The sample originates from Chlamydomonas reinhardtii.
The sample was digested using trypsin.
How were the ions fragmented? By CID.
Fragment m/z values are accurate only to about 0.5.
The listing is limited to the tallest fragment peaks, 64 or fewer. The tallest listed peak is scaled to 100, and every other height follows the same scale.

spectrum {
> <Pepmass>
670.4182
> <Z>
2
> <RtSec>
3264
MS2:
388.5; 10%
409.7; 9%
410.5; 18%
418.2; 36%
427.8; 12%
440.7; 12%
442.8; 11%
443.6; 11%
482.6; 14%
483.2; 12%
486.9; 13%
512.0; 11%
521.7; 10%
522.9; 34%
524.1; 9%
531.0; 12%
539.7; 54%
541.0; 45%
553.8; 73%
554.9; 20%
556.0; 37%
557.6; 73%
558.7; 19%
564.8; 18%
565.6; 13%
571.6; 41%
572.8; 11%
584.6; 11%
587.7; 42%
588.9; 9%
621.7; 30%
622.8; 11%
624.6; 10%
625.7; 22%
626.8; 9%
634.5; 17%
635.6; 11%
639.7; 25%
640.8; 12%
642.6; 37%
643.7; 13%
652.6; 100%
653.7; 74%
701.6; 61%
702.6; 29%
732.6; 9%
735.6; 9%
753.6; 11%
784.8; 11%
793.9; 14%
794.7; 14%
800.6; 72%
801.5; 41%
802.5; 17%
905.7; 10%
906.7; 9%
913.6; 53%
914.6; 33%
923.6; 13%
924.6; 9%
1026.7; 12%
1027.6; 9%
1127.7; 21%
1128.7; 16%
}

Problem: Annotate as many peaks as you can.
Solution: 587.7 is y5, 701.6 is y6, 800.6 is y7, 913.6 is y8, 1026.7 is y9, 1127.7 is y10, 564.8 is y10(2+), 639.7 is b6, 753.6 is b7, 923.6 is b9, 735.6 is b7-18, 905.7 is b9-18, 588.9 is y5 iso1, 640.8 is b6 iso1, 702.6 is y6 iso1, 801.5 is y7 iso1, 914.6 is y8 iso1, 924.6 is b9 iso1, 1027.6 is y9 iso1, 1128.7 is y10 iso1

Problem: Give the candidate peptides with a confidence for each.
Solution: VLTILVNGLLER
Chance of being right: 99%
Close rivals: none found

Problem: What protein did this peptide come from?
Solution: Protein kinase domain-containing protein (CHLRE_01g017750v5, A0A2K3E5X3), residues 262 to 273; it is shared, with other genes numbering 8.

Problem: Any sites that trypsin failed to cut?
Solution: The peptide contains none.